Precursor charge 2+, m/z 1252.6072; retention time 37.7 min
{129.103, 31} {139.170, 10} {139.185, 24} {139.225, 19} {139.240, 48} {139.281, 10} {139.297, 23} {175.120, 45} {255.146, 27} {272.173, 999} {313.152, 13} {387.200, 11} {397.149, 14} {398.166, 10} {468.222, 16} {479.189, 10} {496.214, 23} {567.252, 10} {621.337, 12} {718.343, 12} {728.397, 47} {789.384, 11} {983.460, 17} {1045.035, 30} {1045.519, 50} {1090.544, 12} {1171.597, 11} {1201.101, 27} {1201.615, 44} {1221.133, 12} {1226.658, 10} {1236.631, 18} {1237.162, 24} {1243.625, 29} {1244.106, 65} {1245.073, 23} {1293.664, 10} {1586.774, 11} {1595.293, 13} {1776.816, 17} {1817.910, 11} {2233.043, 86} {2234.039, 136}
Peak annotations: 175.120 (y1); 272.173 (y2); 387.200 (y3); 728.397 (y6); 1776.816 (b16); 2233.043 (b20); 255.146 (y2-NH3); 398.166 (b4-H2O); 2234.039 (b20 isotope)
Leading candidate: ATQDVSNEMIREISSDIVEDPR (0.60); else none of these (0.40)
Observed mass: 2503.200 Da

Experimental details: The study covers Nitratidesulfovibrio vulgaris str. Hildenborough and Methanococcus maripaludis S2. Sample conditions: material: whole cells; medium: CCMA medium, anaerobic, 37 °C; time: stationary phase. Digest: trypsin. Tandem mass spectra were obtained on Orbitrap Exploris 480 by means of HCD fragmentation.